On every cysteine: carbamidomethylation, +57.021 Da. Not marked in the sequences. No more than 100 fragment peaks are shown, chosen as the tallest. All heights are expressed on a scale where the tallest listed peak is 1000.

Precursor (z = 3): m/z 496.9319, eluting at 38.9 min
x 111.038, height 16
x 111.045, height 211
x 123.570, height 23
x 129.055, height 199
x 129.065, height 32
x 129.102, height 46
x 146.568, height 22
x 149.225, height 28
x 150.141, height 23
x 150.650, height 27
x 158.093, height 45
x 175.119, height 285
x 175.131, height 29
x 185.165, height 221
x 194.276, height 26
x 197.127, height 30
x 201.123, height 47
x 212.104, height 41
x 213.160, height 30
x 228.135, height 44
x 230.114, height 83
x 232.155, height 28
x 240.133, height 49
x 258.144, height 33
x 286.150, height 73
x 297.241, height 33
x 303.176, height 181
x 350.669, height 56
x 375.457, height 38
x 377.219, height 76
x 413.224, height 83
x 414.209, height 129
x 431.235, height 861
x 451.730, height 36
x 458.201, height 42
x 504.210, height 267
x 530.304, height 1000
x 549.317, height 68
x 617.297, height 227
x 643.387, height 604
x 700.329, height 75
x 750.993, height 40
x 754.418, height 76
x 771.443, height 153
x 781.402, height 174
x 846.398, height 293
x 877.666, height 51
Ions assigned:
mz,ion
175.119,y1+ +R
303.176,y2+ +Q
431.235,y3+ +Q
530.304,y4+ +V
643.387,y5+ +L
771.443,y6+ +Q
258.144,b2+ +KE
504.210,b4+ +MD
617.297,b5+ +I
846.398,b7+ +TQ
158.093,y1-NH3+
286.150,y2-NH3+
413.224,y3-H2O+
414.209,y3-NH3+
754.418,y6-NH3+
240.133,b2-H2O+
700.329,b6-H2O+
350.669,b6-H2O++
185.165,int(LV-CO)
212.104,int(TQ-H2O)
213.160,int(LV)
228.135,int(VQ)
230.114,int(TQ)
Candidates, best first:
- KEMDITQLVQQR: very high, 99%
Elemental formula: C62H109N19O21S; Precursor mass error: -1.8 ppm; Explained intensity: 79%; Cleavages seen: 9 of 11; Taxon: Homo sapiens; Residues whose order the peaks leave open: K1-E2, M3-D4

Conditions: The sample under study is from Homo sapiens. The method of fragmentation was HCD.